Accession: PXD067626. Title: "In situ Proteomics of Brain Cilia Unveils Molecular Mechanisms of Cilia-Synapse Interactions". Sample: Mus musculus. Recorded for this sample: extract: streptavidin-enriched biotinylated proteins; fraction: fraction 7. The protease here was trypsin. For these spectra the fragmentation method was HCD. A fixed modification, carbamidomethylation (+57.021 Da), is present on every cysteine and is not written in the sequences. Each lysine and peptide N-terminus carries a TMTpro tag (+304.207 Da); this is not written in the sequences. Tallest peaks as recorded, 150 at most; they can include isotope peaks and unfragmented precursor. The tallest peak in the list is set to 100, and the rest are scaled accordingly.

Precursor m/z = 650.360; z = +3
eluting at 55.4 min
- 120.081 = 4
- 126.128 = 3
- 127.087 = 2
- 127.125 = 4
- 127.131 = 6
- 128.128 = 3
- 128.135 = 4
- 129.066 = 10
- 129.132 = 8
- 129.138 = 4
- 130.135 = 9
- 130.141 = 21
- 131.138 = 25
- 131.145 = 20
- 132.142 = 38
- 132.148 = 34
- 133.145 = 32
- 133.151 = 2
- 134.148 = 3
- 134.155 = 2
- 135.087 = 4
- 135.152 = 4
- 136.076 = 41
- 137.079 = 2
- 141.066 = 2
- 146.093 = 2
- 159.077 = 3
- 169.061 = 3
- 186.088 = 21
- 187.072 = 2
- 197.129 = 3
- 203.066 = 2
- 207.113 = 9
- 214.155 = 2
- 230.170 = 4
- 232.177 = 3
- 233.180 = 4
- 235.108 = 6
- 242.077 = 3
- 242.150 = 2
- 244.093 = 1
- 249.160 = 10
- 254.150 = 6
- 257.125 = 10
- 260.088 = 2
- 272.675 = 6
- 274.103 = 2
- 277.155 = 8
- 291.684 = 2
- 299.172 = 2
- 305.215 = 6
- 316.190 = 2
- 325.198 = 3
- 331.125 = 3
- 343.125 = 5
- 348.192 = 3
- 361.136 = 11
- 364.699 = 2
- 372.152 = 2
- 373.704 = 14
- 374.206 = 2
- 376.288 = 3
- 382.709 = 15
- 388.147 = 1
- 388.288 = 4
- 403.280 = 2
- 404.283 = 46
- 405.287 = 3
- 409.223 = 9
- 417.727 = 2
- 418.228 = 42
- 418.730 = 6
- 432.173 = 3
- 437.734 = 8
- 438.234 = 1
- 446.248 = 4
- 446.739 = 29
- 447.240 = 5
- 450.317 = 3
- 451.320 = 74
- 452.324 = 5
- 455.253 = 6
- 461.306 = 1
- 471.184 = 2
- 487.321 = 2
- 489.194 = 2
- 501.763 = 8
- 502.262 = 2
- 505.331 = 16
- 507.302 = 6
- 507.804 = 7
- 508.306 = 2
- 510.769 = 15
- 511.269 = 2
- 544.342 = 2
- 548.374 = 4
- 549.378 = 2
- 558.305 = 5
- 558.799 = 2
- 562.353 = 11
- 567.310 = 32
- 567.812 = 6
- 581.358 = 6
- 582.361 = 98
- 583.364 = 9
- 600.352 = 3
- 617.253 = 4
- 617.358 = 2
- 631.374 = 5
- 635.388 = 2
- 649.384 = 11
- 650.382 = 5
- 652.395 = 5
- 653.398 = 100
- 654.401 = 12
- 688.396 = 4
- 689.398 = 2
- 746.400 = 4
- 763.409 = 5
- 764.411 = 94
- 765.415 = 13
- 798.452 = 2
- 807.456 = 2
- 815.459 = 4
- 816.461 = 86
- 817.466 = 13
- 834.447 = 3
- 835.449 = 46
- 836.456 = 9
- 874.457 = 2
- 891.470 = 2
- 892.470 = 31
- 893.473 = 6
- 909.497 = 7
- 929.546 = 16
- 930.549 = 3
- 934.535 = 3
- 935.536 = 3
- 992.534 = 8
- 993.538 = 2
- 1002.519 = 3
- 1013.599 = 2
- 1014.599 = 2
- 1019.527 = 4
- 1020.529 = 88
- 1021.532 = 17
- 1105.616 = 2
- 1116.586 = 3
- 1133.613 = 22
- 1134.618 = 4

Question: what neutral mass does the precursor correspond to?
1948.058 Da; that is (m/z − 1.00728) times 3.

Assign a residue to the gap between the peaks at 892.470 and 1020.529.
The difference is 128.059, which corresponds to glutamine (Q), residue mass 128.059.

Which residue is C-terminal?
K, that is, lysine.

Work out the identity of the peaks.
451.32 y(1), 582.36 y(2), 291.68 y(2)^2, 653.40 y(3), 816.46 y(4), 929.55 y(5), 404.28 b(1), 505.33 b(2), 562.35 b(3), 764.41 b(5), 835.45 b(6), 892.47 b(7), 1020.53 b(8), 1133.61 b(9), 635.39 y(3)-H2O, 798.45 y(4)-H2O, 487.32 b(2)-H2O, 544.34 b(3)-H2O, 631.37 b(4)-H2O, 746.40 b(5)-H2O, 874.46 b(7)-H2O, 1002.52 b(8)-H2O, 1116.59 b(9)-NH3, 376.29 a(1), 807.46 a(6), 992.53 a(8), 1105.62 a(9), 129.07 AG internal, 141.07 TG-H2O internal, 159.08 TG internal, 186.09 GQ internal, 187.07 DA internal, 203.07 SD internal, 207.11 YA-CO internal, 214.16 QL-CO internal, 235.11 YA internal, 242.08 GSD-H2O internal, 242.15 QL internal, 244.09 DAG internal, 249.16 LY-CO internal, 257.13 AGQ internal, 260.09 GSD internal, 274.10 SDA internal, 277.16 LY internal, 299.17 GQL internal, 331.13 GSDA internal, 348.19 LYA internal, 361.14 TGSD internal, 372.15 DAGQ internal, 136.08 imm. Y, 305.22 cleaved tag, 126.13 reporter, 127.13 reporter, 127.13 reporter, 128.13 reporter, 128.14 reporter, 129.13 reporter, 129.14 reporter, 130.14 reporter, 130.14 reporter, 131.14 reporter, 131.15 reporter, 132.14 reporter, 132.15 reporter, 133.15 reporter, 133.15 reporter, 134.15 reporter, 134.16 reporter, 135.15 reporter, 137.08 imm. Y 13C, 405.29 b(1) 13C, 452.32 y(1) 13C, 583.36 y(2) 13C, 654.40 y(3) 13C, 765.42 b(5) 13C, 817.47 y(4) 13C, 836.46 b(6) 13C, 893.47 b(7) 13C, 930.55 y(5) 13C, 993.54 a(8) 13C, 1021.53 b(8) 13C, 1134.62 b(9) 13C

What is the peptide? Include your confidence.
#1 VTGSDAGQLYAMK [confident, 99%]

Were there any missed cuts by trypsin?
None.

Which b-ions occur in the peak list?
b1, b2, b3, b5, b6, b7, b8 and b9.